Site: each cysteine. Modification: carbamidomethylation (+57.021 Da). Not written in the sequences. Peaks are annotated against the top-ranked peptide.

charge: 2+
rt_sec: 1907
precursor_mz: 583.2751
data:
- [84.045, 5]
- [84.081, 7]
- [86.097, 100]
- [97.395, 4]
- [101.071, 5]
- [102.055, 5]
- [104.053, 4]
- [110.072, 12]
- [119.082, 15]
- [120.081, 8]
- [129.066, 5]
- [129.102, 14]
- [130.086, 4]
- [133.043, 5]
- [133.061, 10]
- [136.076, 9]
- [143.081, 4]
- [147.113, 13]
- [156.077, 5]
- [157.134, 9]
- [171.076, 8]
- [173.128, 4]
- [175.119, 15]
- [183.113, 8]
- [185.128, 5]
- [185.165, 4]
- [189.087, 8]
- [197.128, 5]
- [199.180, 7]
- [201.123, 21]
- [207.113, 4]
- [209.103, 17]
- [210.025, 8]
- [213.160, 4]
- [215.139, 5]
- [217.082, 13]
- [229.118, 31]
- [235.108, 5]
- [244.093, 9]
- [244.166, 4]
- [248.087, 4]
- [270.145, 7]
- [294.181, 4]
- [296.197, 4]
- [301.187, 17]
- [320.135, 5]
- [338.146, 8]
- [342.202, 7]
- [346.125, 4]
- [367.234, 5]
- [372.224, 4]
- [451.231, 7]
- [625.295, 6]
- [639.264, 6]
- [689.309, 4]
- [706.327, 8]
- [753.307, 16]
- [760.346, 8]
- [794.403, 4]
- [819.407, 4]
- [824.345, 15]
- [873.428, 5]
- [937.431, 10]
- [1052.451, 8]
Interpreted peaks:
m/z 147.11: y1 +K
m/z 639.26: y5
m/z 320.14: y5(2+)
m/z 753.31: y6 +N
m/z 824.35: y7 +A
m/z 937.43: y8 +L
m/z 1052.45: y9 +D
m/z 229.12: b2 +ID
m/z 342.20: b3 +L
m/z 129.10: y1-H2O
m/z 130.09: y1-NH3
m/z 689.31: y6-CH4SO
m/z 760.35: y7-CH4SO
m/z 873.43: y8-CH4SO
m/z 201.12: a2
m/z 157.13: LA-CO internal
m/z 185.13: LA internal
m/z 84.05: imm(E-H2O)
m/z 84.08: imm(K-NH3)
m/z 86.10: imm(L/I)
m/z 102.06: imm(E)
m/z 104.05: imm(M)
Best hit: IDLANDEM(ox)TK
Match confidence: secure
Molecular formula: C47H80N12O20S | Mass error: +2.1 ppm | Intensity explained: 50% | Cleavages seen: 6 of 9 | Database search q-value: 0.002 | Taxon: Porites lobata | Measured neutral mass: 1164.536 Da

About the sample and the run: Species sampled: Porites lobata. Reciprocal transplant experiment with lobe coral colonies from a polluted nearshore site and a less polluted offshore site, testing whether the populations are locally adapted. Fragments of three colonies per population were back- or cross-transplanted for 30 days (4 origin-by-site treatments) and the coral host proteome was compared. The sample: material: coral fragment; extract: host S9 post-mitochondrial protein fraction, tryptic digest. The sample was digested using trypsin. MS/MS on Q Exactive, fragmentation by HCD.